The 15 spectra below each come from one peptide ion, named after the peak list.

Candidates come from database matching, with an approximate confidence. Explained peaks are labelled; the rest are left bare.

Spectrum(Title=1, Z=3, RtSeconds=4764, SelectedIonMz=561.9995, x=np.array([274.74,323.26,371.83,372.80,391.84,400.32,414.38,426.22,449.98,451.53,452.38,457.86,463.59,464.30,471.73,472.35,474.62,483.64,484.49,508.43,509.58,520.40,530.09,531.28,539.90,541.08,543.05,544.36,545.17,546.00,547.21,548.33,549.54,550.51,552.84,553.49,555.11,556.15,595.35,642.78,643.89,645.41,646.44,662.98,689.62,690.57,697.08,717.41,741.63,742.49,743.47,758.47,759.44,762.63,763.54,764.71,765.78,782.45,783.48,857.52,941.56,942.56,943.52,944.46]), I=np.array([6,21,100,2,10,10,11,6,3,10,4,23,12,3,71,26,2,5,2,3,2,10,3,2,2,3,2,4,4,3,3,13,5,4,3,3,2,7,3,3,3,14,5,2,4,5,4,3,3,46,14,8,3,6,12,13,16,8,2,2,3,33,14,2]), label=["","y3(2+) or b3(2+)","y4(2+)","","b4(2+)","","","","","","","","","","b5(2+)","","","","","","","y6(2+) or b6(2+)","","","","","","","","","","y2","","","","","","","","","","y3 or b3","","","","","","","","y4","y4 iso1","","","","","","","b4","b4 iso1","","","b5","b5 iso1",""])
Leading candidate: (+304.21)-VIQHC(+57.02)PPPK(+304.21) (99%)
Protein match: Inactive tyrosine-protein kinase transmembrane receptor ROR1 (ROR1, Q01973)
Residues: 844-852

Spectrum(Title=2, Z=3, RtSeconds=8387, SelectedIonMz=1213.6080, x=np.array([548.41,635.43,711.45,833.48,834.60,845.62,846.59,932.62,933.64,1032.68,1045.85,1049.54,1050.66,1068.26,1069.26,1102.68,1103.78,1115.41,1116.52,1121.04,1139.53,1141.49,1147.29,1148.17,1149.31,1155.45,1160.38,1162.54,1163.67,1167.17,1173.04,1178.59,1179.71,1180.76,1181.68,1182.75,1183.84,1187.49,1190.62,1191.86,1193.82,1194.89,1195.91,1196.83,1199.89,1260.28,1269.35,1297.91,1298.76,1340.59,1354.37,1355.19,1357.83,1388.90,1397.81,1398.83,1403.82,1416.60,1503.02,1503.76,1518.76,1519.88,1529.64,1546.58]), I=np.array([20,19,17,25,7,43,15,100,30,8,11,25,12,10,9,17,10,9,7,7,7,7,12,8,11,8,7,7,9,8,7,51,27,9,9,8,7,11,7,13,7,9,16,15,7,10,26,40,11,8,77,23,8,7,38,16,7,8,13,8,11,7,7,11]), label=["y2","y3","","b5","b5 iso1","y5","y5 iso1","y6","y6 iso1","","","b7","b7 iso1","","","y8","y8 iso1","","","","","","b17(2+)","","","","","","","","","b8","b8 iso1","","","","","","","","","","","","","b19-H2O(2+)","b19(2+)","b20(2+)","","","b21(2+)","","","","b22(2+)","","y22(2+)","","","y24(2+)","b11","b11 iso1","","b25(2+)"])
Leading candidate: (+304.21)-AEQSISEEPGWEEEEEELMGISPISPK(+304.21) (90%)
Protein match: BSD domain-containing protein 1 (BSDC1, Q9NW68)
Residues: 211-237

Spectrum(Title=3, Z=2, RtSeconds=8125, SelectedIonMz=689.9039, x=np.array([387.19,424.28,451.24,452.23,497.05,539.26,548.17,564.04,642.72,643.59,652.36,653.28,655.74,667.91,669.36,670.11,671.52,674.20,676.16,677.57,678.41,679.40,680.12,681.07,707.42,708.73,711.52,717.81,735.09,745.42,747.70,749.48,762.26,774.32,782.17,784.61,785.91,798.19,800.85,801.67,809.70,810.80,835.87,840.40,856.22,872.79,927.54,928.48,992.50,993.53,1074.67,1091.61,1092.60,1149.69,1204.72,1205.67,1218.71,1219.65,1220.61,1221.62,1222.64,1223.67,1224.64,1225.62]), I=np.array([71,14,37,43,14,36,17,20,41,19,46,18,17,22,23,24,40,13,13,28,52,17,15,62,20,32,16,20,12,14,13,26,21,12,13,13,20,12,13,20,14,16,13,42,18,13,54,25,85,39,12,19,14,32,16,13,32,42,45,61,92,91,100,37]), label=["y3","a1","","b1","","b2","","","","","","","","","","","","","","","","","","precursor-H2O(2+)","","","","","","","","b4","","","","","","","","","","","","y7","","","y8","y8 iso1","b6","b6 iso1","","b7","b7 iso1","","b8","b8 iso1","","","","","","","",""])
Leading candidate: (+304.21)-FSPLQDVLR (99%)
Protein match: Spindle and centriole-associated protein 1 (SPICE1, Q8N0Z3)
Residues: 547-555

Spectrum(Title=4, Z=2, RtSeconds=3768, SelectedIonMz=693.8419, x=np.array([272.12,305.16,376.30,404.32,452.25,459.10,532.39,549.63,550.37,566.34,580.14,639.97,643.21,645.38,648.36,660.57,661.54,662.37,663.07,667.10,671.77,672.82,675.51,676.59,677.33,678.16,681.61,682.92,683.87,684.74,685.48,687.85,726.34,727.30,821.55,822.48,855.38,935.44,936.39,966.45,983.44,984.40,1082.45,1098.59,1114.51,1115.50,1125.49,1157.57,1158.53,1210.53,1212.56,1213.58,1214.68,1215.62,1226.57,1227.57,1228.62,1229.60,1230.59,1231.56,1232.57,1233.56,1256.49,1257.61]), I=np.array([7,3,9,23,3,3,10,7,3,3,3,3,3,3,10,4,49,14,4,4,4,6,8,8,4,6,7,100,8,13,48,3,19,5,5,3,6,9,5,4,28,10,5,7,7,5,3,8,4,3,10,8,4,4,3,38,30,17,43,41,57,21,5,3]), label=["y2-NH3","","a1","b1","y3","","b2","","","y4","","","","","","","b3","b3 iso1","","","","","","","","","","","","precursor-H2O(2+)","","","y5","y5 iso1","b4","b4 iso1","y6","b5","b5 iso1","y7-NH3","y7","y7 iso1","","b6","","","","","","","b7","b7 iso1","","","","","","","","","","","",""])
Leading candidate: (+304.21)-VQEC(+57.02)NYNR (99%)
Protein match: Plakophilin-4 (PKP4, Q99569)
Residues: 489-496

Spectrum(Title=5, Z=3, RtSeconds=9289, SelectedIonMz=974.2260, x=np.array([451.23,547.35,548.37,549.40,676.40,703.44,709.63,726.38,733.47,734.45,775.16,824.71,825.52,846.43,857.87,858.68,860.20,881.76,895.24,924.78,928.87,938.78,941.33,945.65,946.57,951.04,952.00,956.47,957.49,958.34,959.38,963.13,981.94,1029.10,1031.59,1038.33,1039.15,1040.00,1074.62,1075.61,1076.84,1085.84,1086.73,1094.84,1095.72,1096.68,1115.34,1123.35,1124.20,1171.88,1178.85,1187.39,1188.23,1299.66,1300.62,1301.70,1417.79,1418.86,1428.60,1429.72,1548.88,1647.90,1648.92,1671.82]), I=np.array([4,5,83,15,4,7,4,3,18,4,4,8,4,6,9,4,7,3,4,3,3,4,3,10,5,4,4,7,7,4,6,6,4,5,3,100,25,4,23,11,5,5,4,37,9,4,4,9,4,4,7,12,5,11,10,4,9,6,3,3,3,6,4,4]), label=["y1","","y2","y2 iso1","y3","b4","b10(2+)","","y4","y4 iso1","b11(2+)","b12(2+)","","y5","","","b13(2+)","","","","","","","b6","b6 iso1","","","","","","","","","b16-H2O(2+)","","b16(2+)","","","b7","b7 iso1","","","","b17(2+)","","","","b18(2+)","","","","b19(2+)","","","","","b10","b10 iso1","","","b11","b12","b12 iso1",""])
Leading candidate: (+304.21)-VVTVLEEPFVMVAENILGQPK(+304.21) (99%)
Protein match: Glutamate receptor ionotropic, delta-1 (GRID1, Q9ULK0)
Residues: 441-461

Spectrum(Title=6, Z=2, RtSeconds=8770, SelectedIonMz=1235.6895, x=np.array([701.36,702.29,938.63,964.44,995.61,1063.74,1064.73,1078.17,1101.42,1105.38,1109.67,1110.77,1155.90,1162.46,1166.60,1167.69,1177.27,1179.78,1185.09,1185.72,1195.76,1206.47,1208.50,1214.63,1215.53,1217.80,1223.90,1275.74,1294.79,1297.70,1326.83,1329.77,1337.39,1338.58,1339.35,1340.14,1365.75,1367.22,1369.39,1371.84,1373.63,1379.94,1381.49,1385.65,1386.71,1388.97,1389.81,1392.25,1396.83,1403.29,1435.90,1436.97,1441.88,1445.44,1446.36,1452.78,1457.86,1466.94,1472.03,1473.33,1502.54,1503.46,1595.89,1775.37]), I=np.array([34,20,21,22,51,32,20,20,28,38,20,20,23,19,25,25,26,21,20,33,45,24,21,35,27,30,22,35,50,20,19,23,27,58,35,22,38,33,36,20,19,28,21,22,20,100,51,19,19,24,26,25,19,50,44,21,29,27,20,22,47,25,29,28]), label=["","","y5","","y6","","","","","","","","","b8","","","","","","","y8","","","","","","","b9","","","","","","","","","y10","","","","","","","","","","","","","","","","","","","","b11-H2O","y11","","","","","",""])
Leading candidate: (+304.21)-TWIEGLTGLSIGPDFQK(+304.21) (90%)
Protein match: Calponin-2 (CNN2, Q99439)
Residues: 36-52

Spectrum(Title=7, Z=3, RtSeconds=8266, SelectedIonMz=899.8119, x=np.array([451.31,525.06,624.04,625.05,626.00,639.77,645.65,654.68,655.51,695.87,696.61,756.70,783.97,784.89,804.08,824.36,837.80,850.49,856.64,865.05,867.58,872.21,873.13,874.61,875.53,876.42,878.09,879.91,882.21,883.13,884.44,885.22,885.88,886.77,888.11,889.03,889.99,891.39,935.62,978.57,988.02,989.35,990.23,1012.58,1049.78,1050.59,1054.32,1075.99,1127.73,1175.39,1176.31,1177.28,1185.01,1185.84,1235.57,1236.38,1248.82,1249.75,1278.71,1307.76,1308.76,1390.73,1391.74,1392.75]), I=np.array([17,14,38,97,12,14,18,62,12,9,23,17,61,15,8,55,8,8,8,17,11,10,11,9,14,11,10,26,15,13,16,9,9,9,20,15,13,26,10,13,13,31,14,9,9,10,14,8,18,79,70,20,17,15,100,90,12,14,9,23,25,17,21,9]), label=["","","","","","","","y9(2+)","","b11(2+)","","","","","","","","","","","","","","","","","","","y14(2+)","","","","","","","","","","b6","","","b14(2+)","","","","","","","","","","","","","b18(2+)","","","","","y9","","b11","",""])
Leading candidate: (+304.21)-TPSSEELGGDIPGK(+304.21)EFDTPL (90%)
Protein match: 1-phosphatidylinositol 4,5-bisphosphate phosphodiesterase beta-1 (PLCB1, Q9NQ66)
Residues: 1197-1216

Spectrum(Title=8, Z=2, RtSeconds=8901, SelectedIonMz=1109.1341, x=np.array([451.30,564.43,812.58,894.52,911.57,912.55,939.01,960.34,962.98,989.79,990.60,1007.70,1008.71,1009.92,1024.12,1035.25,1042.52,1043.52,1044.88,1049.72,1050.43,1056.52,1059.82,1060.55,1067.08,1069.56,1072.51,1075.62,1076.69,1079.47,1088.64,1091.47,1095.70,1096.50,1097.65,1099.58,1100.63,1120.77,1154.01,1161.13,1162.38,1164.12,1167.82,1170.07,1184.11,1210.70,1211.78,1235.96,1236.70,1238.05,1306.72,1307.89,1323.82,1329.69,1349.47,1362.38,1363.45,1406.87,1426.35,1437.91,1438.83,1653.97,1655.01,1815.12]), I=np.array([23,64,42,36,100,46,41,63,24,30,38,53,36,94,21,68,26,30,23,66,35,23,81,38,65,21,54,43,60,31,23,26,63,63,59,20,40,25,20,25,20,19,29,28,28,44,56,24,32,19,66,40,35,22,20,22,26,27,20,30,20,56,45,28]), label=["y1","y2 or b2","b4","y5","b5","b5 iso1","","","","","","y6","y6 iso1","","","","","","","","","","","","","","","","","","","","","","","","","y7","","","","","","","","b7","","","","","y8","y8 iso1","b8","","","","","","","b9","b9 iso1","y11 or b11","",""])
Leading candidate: (+304.21)-VC(+57.02)TFVWILNTDLK(+304.21) (99%)
Protein match: StAR-related lipid transfer protein 3 (STARD3, Q14849)
Residues: 399-411

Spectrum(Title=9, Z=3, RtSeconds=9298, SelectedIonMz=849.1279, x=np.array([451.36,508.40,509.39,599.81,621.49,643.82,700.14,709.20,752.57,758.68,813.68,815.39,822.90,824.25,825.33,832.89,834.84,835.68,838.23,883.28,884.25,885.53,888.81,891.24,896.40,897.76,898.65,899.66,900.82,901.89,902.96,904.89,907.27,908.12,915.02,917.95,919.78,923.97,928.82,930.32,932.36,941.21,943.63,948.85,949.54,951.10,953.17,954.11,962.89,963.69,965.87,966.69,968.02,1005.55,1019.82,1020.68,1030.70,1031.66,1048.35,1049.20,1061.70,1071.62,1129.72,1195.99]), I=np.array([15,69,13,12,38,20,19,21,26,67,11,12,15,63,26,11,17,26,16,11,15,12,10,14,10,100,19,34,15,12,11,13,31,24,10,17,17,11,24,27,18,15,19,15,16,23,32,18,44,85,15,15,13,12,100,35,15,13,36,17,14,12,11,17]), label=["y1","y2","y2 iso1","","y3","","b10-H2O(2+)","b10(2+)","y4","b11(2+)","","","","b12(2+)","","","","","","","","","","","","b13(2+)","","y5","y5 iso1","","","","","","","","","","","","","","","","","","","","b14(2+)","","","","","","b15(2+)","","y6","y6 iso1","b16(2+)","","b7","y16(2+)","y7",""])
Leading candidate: (+304.21)-VAAC(+57.02)ELLHSMVMFMLGK(+304.21) (99%)
Protein match: DNA-dependent protein kinase catalytic subunit (PRKDC, P78527)
Residues: 928-944

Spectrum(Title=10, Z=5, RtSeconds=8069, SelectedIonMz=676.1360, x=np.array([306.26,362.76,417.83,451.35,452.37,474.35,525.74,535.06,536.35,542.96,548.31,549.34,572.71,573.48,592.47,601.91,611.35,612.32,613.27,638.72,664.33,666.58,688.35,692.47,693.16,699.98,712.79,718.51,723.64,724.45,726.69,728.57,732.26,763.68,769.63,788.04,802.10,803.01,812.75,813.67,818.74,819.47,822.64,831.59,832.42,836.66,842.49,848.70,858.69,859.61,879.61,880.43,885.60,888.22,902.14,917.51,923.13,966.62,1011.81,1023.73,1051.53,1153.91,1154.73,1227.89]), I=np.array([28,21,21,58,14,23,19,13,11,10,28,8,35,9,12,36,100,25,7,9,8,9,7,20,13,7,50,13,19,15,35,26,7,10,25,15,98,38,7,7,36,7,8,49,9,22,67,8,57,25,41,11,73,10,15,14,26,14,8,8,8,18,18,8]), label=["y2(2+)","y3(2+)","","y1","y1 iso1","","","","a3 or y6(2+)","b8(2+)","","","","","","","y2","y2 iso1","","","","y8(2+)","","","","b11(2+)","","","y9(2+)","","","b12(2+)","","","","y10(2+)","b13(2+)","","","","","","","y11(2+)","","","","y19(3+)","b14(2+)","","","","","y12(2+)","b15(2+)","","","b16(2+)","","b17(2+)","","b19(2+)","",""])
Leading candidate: (+304.21)-TSAAQAIHPGC(+57.02)GFLSENMEFAELC(+57.02)K(+304.21) (99%)
Protein match: Methylcrotonoyl-CoA carboxylase subunit alpha, mitochondrial (MCCC1, Q96RQ3)
Residues: 119-143

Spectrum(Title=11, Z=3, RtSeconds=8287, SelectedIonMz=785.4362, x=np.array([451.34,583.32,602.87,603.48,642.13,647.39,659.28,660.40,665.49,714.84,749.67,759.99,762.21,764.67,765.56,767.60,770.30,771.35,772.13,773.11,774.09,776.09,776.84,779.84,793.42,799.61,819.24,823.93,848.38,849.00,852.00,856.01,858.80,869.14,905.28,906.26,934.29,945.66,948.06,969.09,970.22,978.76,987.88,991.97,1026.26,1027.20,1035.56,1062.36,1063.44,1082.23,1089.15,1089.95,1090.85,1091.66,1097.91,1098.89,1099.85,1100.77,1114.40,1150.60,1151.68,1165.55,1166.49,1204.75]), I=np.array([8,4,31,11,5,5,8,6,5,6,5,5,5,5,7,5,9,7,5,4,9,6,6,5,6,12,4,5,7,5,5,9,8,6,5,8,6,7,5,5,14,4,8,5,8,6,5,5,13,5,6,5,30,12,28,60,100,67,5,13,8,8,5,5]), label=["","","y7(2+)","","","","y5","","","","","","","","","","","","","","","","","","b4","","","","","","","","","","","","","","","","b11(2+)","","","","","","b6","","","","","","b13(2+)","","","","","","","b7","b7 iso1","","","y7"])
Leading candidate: (+304.21)-NTC(+57.02)IIEDLK(+304.21)NELQR (99%)
Protein match: Centrosomal protein of 290 kDa (CEP290, O15078)
Residues: 381-394

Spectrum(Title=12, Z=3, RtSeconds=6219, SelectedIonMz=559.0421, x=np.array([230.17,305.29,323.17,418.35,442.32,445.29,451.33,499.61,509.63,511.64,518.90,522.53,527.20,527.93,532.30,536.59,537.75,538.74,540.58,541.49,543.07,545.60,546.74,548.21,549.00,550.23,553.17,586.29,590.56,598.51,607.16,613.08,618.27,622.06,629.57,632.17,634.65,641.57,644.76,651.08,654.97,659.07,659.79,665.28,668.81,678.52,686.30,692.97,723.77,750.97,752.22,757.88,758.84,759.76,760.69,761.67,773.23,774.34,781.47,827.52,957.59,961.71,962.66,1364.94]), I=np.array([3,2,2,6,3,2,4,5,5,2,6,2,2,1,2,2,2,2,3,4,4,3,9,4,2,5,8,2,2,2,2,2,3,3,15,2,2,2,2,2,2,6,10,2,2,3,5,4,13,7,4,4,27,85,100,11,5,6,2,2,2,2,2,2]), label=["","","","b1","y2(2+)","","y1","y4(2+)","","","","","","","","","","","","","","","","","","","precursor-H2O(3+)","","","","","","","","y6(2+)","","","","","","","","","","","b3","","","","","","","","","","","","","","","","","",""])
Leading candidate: (+304.21)-LFIGGK(+304.21)K(+304.21) (90%)
Protein match: Ceramide glucosyltransferase (UGCG, Q16739)
Residues: 112-118

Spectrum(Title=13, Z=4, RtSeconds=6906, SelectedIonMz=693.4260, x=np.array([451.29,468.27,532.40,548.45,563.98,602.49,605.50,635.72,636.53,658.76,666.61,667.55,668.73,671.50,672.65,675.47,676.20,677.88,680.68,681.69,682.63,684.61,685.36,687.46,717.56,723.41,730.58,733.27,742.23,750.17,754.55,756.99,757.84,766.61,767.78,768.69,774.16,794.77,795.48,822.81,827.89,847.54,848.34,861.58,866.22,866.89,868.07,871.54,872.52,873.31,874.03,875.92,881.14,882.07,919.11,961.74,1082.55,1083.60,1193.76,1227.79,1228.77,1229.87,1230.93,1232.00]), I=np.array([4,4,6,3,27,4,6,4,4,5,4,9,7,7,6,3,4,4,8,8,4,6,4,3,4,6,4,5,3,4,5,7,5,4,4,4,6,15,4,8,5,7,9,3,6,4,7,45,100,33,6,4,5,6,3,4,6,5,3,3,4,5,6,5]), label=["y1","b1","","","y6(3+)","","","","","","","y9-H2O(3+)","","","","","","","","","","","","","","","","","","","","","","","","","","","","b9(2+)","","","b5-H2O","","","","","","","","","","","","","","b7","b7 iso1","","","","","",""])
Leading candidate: (+304.21)-YIATITDK(+304.21)EMLK(+304.21)K(+304.21) (90%)
Protein match: Ankyrin repeat domain-containing protein 17 (ANKRD17, O75179)
Residues: 1421-1433

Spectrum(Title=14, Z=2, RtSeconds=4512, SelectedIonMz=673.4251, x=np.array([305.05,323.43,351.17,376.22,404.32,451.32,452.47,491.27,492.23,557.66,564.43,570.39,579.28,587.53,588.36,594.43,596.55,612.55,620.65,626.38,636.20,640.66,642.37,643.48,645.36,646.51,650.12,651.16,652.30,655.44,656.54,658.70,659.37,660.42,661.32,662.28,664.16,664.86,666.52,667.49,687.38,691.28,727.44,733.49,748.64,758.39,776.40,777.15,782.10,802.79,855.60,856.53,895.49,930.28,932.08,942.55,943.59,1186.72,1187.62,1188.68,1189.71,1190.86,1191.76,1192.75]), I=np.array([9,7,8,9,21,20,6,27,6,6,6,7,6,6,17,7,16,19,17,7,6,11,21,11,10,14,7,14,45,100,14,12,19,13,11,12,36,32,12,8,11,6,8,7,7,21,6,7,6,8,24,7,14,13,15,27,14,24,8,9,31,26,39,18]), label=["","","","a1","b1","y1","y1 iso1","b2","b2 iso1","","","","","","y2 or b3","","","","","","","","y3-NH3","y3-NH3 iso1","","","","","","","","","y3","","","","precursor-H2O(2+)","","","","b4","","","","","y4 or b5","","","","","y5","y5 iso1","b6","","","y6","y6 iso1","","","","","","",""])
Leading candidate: (+304.21)-VSPVAHK(+304.21) (98%)
Protein match: TBC1 domain family member 10A (TBC1D10A, Q9BXI6)
Residues: 252-258

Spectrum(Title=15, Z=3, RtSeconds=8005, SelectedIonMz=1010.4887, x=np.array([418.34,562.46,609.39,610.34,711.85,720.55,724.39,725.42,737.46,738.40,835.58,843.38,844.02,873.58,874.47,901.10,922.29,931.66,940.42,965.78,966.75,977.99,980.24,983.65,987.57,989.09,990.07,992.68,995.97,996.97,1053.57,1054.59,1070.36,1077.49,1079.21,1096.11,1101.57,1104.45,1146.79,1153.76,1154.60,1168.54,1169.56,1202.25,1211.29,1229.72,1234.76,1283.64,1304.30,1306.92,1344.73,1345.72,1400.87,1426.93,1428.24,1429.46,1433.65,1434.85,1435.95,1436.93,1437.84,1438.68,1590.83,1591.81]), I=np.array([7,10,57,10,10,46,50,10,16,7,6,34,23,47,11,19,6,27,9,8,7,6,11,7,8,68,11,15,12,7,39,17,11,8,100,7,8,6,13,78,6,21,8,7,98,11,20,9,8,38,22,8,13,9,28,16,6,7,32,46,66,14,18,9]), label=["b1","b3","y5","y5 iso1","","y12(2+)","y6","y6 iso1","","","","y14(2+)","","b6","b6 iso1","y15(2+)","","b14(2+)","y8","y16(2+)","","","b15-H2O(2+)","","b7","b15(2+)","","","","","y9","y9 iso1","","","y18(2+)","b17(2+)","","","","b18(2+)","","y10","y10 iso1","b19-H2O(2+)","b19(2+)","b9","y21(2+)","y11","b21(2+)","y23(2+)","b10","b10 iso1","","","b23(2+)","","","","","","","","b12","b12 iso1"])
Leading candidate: (+304.21)-LGSPVDNLEDMDRDDLTDDSVFTR (99%)
Protein match: Zinc finger protein 318 (ZNF318, Q5VUA4)
Residues: 171-194

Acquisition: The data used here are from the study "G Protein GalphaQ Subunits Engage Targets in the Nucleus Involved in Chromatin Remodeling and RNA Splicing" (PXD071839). Sample species: Homo sapiens. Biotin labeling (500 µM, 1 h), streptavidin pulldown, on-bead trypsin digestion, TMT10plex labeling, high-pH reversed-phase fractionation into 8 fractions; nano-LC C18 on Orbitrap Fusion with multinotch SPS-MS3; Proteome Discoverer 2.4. The sample: strain: HEK293A; material: cells; extract: streptavidin pulldown of biotinylated proteins; multiplexed conditions: Galphaq(Q209L)-TurboID, Galphaq(wild type)-TurboID, TurboID-CaaX control. Protease: trypsin. The fragmentation method was CID, and the measurements were made on Orbitrap Fusion. The fragment scans are low resolution (about ±0.5 m/z).